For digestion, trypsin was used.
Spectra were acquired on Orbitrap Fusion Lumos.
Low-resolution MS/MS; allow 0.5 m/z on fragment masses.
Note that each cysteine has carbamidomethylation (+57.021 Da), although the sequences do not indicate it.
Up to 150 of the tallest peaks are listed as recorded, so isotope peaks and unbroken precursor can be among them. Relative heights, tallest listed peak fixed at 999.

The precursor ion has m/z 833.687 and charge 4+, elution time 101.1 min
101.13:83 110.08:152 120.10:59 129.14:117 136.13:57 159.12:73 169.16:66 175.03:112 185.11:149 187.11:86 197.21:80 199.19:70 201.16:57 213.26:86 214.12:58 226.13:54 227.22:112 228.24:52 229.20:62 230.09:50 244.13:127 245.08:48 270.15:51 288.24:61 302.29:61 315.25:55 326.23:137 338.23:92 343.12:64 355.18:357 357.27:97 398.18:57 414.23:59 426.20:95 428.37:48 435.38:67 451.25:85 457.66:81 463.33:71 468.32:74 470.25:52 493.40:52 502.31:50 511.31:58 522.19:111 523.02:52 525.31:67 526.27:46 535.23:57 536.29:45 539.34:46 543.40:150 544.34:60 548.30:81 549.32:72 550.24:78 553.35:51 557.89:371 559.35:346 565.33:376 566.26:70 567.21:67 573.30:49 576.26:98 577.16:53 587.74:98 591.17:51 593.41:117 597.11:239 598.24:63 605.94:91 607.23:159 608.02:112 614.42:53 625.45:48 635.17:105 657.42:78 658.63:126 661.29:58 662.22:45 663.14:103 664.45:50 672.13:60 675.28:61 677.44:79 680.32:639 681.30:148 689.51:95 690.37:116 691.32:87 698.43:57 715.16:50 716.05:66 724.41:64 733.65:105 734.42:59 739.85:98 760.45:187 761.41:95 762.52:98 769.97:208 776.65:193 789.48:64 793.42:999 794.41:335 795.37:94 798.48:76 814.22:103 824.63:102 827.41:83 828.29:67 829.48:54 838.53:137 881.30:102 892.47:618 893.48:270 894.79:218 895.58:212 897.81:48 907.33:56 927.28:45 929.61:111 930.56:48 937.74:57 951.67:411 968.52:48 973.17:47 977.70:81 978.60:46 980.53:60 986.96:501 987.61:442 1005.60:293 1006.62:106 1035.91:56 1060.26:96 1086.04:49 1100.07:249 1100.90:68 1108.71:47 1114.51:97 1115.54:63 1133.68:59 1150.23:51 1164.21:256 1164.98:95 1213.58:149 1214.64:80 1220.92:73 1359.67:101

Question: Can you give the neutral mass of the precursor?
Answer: Take the m/z, subtract 1.00728, multiply what remains by 4, and you get 3330.719 Da.

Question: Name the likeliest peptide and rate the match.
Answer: DADKLFHSEAVPIDHLIAPEQLVIDNIYR
Chance of being right: 99%

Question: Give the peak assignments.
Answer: 793.42 -> y6+; 680.32 -> y5+; 892.47 -> y7+; 986.96 -> b18++; 951.67 -> b17++; 565.33 -> y4+; 557.89 -> b10++; 559.35 -> b15+++; 794.41 -> y6+ 13C; 1005.60 -> y8+; 893.48 -> y7+ 13C; 1164.21 -> b21++; 1100.07 -> b20++; 769.97 -> b14++; 776.65 -> b21+++; 607.23 -> b11++; 110.08 -> imm(H); 543.40 -> b5+; 1213.58 -> b11+; 681.30 -> y5+ 13C; 838.53 -> b15++; 658.63 -> b18+++; 690.37 -> b6+; 175.03 -> y1+; 522.19 -> b9++; 1006.62 -> y8+ 13C; 1359.67 -> y11+; 1114.51 -> b10+; 1060.26 -> y18++; 338.23 -> y2+; 187.11 -> b2+; 451.25 -> y3+; 827.41 -> b7+; 457.66 -> b8++; 548.30 -> y4-NH3+; 1214.64 -> b11+ 13C; 159.12 -> a2+; 566.26 -> y4+ 13C; 525.31 -> b5-H2O+; 544.34 -> b5+ 13C; 1133.68 -> y9+; 120.10 -> imm(F); 136.13 -> imm(Y)

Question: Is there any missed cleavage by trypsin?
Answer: 1, C-terminal to K4.

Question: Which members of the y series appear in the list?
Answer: y1, y2, y3, y4, y5, y6, y7, y8, y9, y11 and y18.

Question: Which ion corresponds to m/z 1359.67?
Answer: The annotation at m/z 1359.67 is y11+, which stands for the last 11 residues (PEQLVIDNIYR), charge 1+.

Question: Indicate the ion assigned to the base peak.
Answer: m/z 793.42 corresponds to y6+, i.e. the last 6 residues (IDNIYR), charge 1+.